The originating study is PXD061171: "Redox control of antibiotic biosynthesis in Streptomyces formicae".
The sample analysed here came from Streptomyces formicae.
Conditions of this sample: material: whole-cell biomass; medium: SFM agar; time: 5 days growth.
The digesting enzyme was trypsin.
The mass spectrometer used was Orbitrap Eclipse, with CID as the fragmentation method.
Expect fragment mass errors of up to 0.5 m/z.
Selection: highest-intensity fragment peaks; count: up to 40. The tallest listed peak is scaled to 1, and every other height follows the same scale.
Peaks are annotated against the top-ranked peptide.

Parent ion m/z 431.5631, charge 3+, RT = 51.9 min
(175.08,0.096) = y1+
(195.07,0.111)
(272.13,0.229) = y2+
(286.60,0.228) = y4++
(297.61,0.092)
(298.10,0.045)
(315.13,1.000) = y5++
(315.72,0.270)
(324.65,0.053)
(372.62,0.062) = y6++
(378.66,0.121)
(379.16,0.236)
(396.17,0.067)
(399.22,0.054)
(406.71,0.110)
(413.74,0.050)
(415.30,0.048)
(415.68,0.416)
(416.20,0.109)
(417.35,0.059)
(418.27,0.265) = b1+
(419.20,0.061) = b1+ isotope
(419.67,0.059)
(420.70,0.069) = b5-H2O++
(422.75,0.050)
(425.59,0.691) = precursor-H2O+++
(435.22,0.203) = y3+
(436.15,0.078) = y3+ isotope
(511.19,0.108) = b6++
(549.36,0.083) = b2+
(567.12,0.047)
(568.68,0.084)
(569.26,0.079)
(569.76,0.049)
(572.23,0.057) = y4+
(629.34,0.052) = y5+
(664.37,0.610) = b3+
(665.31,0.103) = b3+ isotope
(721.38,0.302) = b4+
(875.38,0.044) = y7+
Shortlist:
- (tmtpro)-IMDGHYPR: 99%
Modifications: a TMTpro tag on the N-terminus; Calculated monoisotopic mass: 1291.6668 Da; Precursor mass error: +0.5 ppm; Explained intensity: 66%; Bonds covered: 7 of 7; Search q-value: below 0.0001; Protein match: Zn-dependent protease with chaperone function (KY5_2704, A0A291Q7X8); Location: 285-292; Organism: Streptomyces formicae